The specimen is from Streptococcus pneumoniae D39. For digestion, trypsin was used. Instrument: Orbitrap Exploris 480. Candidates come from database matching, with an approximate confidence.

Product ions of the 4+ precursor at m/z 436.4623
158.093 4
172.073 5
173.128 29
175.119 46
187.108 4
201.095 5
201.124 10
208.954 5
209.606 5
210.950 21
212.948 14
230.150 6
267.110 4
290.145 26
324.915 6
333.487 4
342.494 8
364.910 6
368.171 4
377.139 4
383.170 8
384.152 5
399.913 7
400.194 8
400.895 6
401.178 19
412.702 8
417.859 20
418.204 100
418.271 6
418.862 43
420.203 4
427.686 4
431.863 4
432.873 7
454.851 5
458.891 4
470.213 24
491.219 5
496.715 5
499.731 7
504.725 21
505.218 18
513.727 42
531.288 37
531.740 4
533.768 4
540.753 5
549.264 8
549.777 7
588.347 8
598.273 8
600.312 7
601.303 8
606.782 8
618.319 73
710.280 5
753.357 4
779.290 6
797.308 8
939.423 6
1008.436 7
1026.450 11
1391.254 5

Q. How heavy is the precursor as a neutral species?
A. 1741.820 Da, found by subtracting 1.00728 from the m/z and multiplying the difference by 4.

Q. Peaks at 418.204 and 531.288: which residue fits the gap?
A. The peaks are 113.084 apart, matching leucine or isoleucine (L/I) with residue mass 113.084.

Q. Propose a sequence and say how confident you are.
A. TKEQHEADSVSLQDR (confident, 99%)

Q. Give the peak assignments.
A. {"175.12": "y1 +R", "290.15": "y2 +D", "418.20": "y3 +Q", "209.61": "y3²⁺", "531.29": "y4 +L", "618.32": "y5 +S", "230.15": "b2 +TK", "753.36": "b6", "412.70": "b7²⁺ +A", "939.42": "b8 +D", "470.21": "b8²⁺", "1026.45": "b9 +S", "513.73": "b9²⁺", "606.78": "b11²⁺ +VS", "158.09": "y1-NH3", "400.19": "y3-H2O", "401.18": "y3-NH3", "201.10": "y3-NH3²⁺", "600.31": "y5-H2O", "368.17": "b6-H2O²⁺", "1008.44": "b9-H2O", "504.73": "b9-H2O²⁺", "505.22": "b9-NH3²⁺", "173.13": "int. SL-CO", "187.11": "int. SV", "201.12": "int. SL", "267.11": "int. HE"}